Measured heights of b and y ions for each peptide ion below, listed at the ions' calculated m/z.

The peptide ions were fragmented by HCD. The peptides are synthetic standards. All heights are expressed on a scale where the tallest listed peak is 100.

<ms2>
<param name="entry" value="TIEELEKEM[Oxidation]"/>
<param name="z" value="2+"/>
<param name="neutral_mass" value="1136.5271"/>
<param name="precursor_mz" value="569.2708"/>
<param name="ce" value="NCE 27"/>
<mz>166.053 215.139 295.096 333.162 344.182 423.191 462.205 473.224 518.747 552.233 586.308 665.317 794.360 923.403 972.488</mz>
<rel_int>8 63 4 5 14 26 5 11 3 34 3 29 28 100 4</rel_int>
<ion>"y1" "b2" "y2" "y5++" "b3" "y3" "y7++" "b4" "y8++" "y4" "b5" "y5" "y6" "y7" "b8"</ion>
</ms2>

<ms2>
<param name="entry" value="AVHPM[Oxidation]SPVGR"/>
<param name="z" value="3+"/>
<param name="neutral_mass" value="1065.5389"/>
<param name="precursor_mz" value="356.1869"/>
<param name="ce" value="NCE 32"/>
<mz>171.113 175.119 203.116 214.634 232.140 276.634 308.172 320.150 331.209 380.195 405.224 428.262 448.724 515.294 552.260 639.292 662.329 759.382</mz>
<rel_int>7 29 2 28 64 5 58 1 80 11 12 100 3 30 19 18 4 13</rel_int>
<ion>"b2" "y1" "b4++" "y4++" "y2" "b5++" "b3" "b6++" "y3" "y7++" "b4" "y4" "y8++" "y5" "b5" "b6" "y6" "y7"</ion>
</ms2>

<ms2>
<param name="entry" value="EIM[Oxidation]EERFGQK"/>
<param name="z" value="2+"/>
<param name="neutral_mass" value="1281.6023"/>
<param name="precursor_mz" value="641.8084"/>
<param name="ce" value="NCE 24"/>
<mz>147.113 243.134 332.193 390.169 479.261 519.212 520.745 568.756 577.287 635.362 764.405 804.356 893.448 951.424 1008.445 1040.483 1136.504</mz>
<rel_int>36 23 14 14 14 5 100 14 45 27 32 14 36 5 9 45 36</rel_int>
<ion>"y1" "b2" "y3" "b3" "y4" "b4" "y8++" "b9++" "y9++" "y5" "y6" "b6" "y7" "b7" "b8" "y8" "b9"</ion>
</ms2>

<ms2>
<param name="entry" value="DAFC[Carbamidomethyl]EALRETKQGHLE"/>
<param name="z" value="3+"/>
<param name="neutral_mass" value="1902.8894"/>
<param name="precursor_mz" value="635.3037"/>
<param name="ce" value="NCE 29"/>
<mz>148.060 187.071 261.145 334.140 398.203 406.717 455.225 549.289 583.283 605.831 641.349 705.870 711.378 785.886 822.383 859.420</mz>
<rel_int>40 22 15 8 4 3 4 8 3 8 20 41 3 100 15 64</rel_int>
<ion>"y1" "b2" "y2" "b3" "y3" "y7++" "y4" "y9++" "y5" "y10++" "y11++" "y12++" "y6" "y13++" "b14++" "y14++"</ion>
</ms2>